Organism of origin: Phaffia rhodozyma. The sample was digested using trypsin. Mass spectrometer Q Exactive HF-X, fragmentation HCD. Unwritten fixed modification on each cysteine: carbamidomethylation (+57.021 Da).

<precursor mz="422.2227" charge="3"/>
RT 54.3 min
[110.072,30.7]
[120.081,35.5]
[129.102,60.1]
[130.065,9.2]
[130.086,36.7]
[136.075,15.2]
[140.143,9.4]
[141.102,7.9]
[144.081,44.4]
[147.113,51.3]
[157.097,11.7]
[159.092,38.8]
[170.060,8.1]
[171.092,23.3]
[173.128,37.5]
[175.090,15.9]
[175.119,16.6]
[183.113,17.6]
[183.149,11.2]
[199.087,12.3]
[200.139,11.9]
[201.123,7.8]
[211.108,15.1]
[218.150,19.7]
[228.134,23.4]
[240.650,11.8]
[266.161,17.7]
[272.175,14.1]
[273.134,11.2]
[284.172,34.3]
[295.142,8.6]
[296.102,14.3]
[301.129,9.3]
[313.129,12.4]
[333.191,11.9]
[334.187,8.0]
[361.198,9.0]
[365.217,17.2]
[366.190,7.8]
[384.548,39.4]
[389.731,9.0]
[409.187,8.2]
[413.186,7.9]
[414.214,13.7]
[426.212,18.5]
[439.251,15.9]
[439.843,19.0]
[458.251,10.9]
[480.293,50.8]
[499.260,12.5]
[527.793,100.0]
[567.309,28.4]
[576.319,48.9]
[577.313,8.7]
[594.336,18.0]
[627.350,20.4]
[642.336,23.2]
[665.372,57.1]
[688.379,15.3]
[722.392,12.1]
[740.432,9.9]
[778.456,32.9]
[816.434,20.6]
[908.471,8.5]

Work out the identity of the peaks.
[(147.11, "y1+ +K"), (218.15, "y2+ +A"), (365.22, "y3+ +F"), (183.11, "y3++"), (627.35, "y5+ +YV"), (740.43, "y6+ +I"), (439.25, "y7++ +H"), (567.31, "y10++ +AAN"), (129.10, "y1-H2O+"), (130.09, "y1-NH3+"), (200.14, "y2-H2O+"), (201.12, "y2-NH3+"), (175.09, "a2+"), (414.21, "HIY internal"), (110.07, "imm H"), (120.08, "imm F"), (136.08, "imm Y")]

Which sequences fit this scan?
MAANHIYVFAK - very high, 99%

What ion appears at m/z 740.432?
m/z 740.432 is y6+: the last 6 residues (IYVFAK), charge 1+.

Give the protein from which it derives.
DNA-directed RNA polymerase subunit beta (A0A0F7SIJ8), residues 234 to 244.

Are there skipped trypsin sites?
The peptide contains none.

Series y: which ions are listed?
y1, y2, y3, y5, y6, y7 and y10.